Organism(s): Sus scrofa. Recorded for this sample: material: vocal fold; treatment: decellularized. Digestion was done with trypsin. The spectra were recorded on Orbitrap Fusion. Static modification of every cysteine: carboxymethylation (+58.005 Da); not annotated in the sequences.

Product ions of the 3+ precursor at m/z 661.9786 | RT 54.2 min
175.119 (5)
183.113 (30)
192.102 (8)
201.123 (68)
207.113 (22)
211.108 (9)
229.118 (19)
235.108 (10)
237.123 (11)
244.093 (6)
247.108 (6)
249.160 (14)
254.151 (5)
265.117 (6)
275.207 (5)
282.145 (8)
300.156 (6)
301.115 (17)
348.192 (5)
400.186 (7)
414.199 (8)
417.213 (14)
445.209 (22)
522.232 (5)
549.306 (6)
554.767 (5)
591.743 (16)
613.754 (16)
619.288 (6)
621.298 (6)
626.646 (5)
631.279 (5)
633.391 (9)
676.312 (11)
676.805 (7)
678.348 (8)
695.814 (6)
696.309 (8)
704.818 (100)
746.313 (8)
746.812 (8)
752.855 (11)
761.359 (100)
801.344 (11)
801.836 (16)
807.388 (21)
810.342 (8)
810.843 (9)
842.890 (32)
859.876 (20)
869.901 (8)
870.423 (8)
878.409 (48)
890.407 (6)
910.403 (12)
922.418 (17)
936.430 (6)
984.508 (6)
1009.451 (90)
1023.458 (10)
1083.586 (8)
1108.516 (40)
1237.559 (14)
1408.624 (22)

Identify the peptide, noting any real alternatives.
#1 EVAYLGNEVSDEECLKK, 99%

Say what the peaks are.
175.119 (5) ?
183.113 (30) ?
192.102 (8) ?
201.123 (68) a2+
207.113 (22) AY-CO internal
211.108 (9) b2-H2O+
229.118 (19) b2+
235.108 (10) AY internal
237.123 (11) ?
244.093 (6) NE internal
247.108 (6) ?
249.160 (14) ?
254.151 (5) ?
265.117 (6) ?
275.207 (5) y2+
282.145 (8) b3-H2O+
300.156 (6) b3+
301.115 (17) GNE internal
348.192 (5) AYL internal
400.186 (7) ?
414.199 (8) LGNE internal
417.213 (14) ?
445.209 (22) b4-H2O+
522.232 (5) ?
549.306 (6) y4+
554.767 (5) y9++
591.743 (16) ?
613.754 (16) ?
619.288 (6) y10++
621.298 (6) ?
626.646 (5) ?
631.279 (5) ?
633.391 (9) ?
676.312 (11) y11++
676.805 (7) ?
678.348 (8) y5+
695.814 (6) y12-H2O++
696.309 (8) y12-NH3++
704.818 (100) y12++
746.313 (8) ?
746.812 (8) ?
752.855 (11) ?
761.359 (100) y13++
801.344 (11) ?
801.836 (16) ?
807.388 (21) y6+
810.342 (8) ?
810.843 (9) ?
842.890 (32) y14++
859.876 (20) ?
869.901 (8) y15-NH3++
870.423 (8) ?
878.409 (48) y15++
890.407 (6) ?
910.403 (12) b16-H2O++
922.418 (17) y7+
936.430 (6) ?
984.508 (6) ?
1009.451 (90) y8+
1023.458 (10) ?
1083.586 (8) ?
1108.516 (40) y9+
1237.559 (14) y10+
1408.624 (22) y12+
Looks chimeric with: YTVQDESHSEWVSCVR [z=3] - y1+ 175.12, b2+ 265.12, y4+ 522.23, y5+ 621.30, y7+ 936.43, y8+ 1023.46